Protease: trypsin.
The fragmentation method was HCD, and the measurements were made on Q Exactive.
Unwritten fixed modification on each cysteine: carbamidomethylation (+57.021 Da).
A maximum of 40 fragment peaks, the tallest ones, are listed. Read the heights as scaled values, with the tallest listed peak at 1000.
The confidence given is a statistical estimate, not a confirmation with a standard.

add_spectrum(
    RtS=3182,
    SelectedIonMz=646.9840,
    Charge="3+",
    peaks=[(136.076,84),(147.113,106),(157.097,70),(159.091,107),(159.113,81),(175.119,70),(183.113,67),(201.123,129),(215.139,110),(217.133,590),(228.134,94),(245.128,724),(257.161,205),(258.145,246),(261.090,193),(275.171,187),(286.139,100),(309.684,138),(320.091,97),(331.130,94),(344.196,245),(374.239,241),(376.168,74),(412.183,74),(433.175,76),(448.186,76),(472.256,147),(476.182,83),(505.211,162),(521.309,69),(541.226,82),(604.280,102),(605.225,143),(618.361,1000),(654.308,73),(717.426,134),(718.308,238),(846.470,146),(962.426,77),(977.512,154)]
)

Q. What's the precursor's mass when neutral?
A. 1937.930 Da = 3 × (m/z − 1.00728).

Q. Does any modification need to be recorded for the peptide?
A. Yes, oxidation on M3.

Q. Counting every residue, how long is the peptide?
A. Length: 17 residues.

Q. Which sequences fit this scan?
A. GDM[Oxidation]GVEIPFMEVPFVQK
Assignment confidence: 0.99

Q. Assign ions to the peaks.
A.
y1	147.113
internal GV	157.097
internal PF-CO	217.133
internal VQ	228.134
internal PF	245.128
y2-H2O	257.161
y2-NH3	258.145
internal ME	261.090
y2	275.171
internal GVE	286.139
y5^2	309.684
b3	320.091
internal VPF	344.196
y3	374.239
internal PFM	376.168
b5-CH4SO	412.183
internal M[Oxidation]GVE	433.175
a5	448.186
internal PFVQ	472.256
b5	476.182
internal PFME	505.211
y4	521.309
b6-CH4SO	541.226
internal PFMEV	604.280
b6	605.225
y5	618.361
b7-CH4SO	654.308
y6	717.426
b7	718.308
y7	846.470
b9	962.426
y8	977.512

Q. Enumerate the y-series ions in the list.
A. y1, y2, y3, y4, y5, y6, y7 and y8.